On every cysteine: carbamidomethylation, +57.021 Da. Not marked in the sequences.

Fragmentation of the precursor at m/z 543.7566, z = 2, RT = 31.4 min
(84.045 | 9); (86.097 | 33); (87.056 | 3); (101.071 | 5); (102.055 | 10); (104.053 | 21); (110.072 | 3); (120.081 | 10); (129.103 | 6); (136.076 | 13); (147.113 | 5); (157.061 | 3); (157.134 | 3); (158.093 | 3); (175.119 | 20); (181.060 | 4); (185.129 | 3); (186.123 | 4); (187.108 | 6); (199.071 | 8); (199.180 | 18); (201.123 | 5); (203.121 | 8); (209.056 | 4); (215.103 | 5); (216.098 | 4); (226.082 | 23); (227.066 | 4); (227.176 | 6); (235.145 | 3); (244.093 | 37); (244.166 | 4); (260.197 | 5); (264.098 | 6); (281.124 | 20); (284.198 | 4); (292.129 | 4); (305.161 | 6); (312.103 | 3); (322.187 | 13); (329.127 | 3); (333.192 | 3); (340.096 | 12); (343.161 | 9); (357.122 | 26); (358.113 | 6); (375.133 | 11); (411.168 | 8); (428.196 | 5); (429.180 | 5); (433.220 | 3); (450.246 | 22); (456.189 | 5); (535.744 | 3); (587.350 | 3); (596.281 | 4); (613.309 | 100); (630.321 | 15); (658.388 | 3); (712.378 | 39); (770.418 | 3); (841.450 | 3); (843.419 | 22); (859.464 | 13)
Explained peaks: [(175.12, "y1"), (322.19, "y2"), (450.25, "y3"), (613.31, "y4"), (712.38, "y5"), (843.42, "y6"), (244.09, "b2"), (375.13, "b3"), (158.09, "y1-NH3"), (305.16, "y2-NH3"), (433.22, "y3-NH3"), (596.28, "y4-NH3"), (226.08, "b2-H2O"), (227.07, "b2-NH3"), (357.12, "b3-H2O"), (456.19, "b4-H2O"), (102.06, "a1"), (216.10, "a2"), (292.13, "int(YQ)"), (84.05, "imm(E-H2O)"), (87.06, "imm(N)"), (101.07, "imm(Q)"), (104.05, "imm(M)"), (120.08, "imm(F)"), (136.08, "imm(Y)")]
Hits: {"ENMVYQFR": "99%"}
Mods: none
Elemental formula: C48H71N13O14S
Theoretical neutral mass: 1085.4964 Da
Mass error: +2.1 ppm
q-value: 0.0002
From protein: non-specific serine/threonine protein kinase (PSYICH_LOCUS4557, A0A9P0CR31)
Organism: Psylliodes chrysocephalus
Order not shown by the fragments: E1-N2

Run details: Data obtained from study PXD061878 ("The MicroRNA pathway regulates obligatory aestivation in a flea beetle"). Species of origin: Psylliodes chrysocephalus. Recorded for this sample: material: whole body, adult females (pool of 4). The protease used was trypsin. These are HCD spectra acquired on Q Exactive.